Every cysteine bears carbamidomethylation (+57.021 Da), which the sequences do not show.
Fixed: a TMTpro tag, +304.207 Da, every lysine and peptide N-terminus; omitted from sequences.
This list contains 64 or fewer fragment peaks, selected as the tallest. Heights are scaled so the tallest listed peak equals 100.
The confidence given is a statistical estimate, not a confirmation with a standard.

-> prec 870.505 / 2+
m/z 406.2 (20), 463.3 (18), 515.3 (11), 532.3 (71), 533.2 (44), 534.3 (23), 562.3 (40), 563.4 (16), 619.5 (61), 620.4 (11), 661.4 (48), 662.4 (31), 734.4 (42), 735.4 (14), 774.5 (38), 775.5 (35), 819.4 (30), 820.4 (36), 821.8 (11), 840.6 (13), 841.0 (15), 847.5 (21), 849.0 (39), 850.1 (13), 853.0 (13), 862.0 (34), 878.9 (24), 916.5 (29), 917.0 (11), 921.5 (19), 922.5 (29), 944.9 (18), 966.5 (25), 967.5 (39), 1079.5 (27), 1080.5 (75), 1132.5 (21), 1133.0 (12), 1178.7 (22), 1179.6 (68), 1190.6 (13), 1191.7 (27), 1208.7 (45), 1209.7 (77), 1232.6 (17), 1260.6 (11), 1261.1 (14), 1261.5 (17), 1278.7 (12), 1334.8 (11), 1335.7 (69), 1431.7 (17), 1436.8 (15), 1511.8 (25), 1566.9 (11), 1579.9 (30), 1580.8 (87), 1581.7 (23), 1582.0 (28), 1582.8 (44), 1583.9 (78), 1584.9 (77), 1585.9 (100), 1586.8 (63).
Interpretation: TGVVLFGTEPLFR (prob. 0.99)
Mods: only the fixed ones; Molecular formula: C76[13C]7H131N17[15N]2O21; Explained intensity: 24%; Bond coverage: 7 of 12; Taxon: Streptomyces formicae; Observed mass: 1738.995 Da
Identified fragments: 532.3 is y4; 819.4 is y7 +GTE; 966.5 is y8 +F; 1079.5 is y9 +L; 1178.7 is y10 +V; 1334.8 is y12 +GV; 406.2 is b1 +T; 463.3 is b2 +G; 562.3 is b3 +V; 774.5 is b5 +VL; 921.5 is b6 +F; 1208.7 is b9 +GTE; 515.3 is y4-17; 1190.6 is b9-18; 661.4 is y5 or b4; 862.0 is parent-18^2; 563.4 is b3 isotope

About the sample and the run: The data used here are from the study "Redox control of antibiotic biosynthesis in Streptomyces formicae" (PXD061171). Sample from Streptomyces formicae. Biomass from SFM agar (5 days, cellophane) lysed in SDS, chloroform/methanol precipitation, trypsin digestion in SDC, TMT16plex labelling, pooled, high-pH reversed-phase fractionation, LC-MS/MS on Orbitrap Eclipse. Experimental condition: material: whole-cell biomass; medium: SFM agar; time: 5 days growth. Digestion enzyme: trypsin. The instrument was Orbitrap Eclipse, and the fragmentation method was CID. Low-resolution MS/MS; allow 0.5 m/z on fragment masses.